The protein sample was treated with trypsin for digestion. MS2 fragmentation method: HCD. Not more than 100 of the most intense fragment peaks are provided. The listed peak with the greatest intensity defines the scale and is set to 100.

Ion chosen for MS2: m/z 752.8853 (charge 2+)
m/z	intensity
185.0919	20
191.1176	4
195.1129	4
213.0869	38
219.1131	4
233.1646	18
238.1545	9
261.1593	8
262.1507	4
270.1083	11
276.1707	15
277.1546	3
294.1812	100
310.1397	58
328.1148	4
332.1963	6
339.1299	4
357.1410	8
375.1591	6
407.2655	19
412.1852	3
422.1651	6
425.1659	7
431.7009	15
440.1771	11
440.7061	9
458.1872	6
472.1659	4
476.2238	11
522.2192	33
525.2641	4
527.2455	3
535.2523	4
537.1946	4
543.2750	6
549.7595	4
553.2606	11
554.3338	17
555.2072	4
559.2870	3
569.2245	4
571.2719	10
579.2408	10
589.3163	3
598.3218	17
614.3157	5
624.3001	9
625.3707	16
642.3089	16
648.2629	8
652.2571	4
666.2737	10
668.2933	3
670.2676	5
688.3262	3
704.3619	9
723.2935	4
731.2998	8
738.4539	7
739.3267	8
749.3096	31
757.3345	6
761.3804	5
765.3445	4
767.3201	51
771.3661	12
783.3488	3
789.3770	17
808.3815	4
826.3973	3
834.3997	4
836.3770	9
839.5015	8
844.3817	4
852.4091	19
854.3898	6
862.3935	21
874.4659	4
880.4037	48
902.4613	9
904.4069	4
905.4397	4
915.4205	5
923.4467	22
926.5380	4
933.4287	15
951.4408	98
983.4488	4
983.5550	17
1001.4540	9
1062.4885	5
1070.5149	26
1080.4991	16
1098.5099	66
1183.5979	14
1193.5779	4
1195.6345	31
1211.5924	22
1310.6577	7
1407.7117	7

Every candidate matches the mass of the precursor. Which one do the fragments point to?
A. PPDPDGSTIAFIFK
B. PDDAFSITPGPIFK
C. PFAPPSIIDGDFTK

A
The matched b and y ions number 23 for A, 9 for B and 2 for C.

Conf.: 99%
Ions assigned:
- int(PD-CO), 185.0919
- int(AF-CO), 191.1176
- b2, 195.1129
- int(PD), 213.0869
- int(AF), 219.1131
- int(FI-CO), 233.1646
- int(FI), 261.1593
- int(PDG), 270.1083
- y2-H2O, 276.1707
- y2-NH3, 277.1546
- y2, 294.1812
- b3, 310.1397
- int(DPD), 328.1148
- int(IAF), 332.1963
- int(PDGS), 357.1410
- y3, 407.2655
- int(PDPD), 425.1659
- int(PDGST), 458.1872
- b5, 522.2192
- y4, 554.3338
- int(PDGSTI), 571.2719
- b6, 579.2408
- y11-H2O++, 589.3163
- y11++, 598.3218
- y5, 625.3707
- b7-H2O, 648.2629
- b7, 666.2737
- y13++, 704.3619
- y6, 738.4539
- a8, 739.3267
- b8-H2O, 749.3096
- b8, 767.3201
- y7, 839.5015
- a9, 852.4091
- b9-H2O, 862.3935
- b9, 880.4037
- a10, 923.4467
- y8, 926.5380
- b10-H2O, 933.4287
- b10, 951.4408
- y9, 983.5550
- a11, 1070.5149
- b11-H2O, 1080.4991
- b11, 1098.5099
- a12, 1183.5979
- b12-H2O, 1193.5779
- y11, 1195.6345
- b12, 1211.5924
- y12, 1310.6577
- y13, 1407.7117